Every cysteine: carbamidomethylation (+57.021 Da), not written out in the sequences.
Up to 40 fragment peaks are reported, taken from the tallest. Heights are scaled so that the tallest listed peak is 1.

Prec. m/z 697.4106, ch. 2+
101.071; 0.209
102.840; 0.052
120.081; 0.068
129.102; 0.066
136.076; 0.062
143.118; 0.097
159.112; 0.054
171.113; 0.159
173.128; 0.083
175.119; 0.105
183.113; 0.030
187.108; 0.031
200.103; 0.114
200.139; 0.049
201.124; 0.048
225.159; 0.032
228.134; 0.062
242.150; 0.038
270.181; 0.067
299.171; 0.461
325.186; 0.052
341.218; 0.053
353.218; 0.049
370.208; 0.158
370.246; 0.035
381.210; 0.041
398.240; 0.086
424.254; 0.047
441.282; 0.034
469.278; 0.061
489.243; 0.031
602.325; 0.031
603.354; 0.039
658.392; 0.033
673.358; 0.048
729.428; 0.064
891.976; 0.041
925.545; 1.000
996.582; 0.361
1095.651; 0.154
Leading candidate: VAQVAPVAAAVLER
Estimated confidence: 99%
PTMs: none
Formula: C62H108N18O18
Mass error: -1.6 ppm
Bonds covered: 7 of 13
Peak identities: 101.071 imm(Q), 143.118 a2, 171.113 b2, 175.119 y1, 200.103 internal-AQ, 200.139 internal-QV-CO, 228.134 internal-QV, 242.150 internal-VAA, 299.171 b3, 370.208 internal-AQVA, 370.246 a4, 381.210 b4-NH3, 398.240 b4, 441.282 a5, 469.278 b5, 603.354 y12-H2O++, 658.392 y6, 729.428 y7, 925.545 y9, 996.582 y10, 1095.651 y11

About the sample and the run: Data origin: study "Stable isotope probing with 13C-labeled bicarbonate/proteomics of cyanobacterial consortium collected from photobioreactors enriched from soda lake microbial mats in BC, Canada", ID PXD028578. Sample organism: Phormidium sp. OSCR. Sample conditions: material: cell pellet; treatment: 13C-bicarbonate (2% 13C); setting: stirred photobioreactor, 16:8 h light:dark. Proteins were cut into peptides with trypsin. Acquired on Q Exactive with HCD.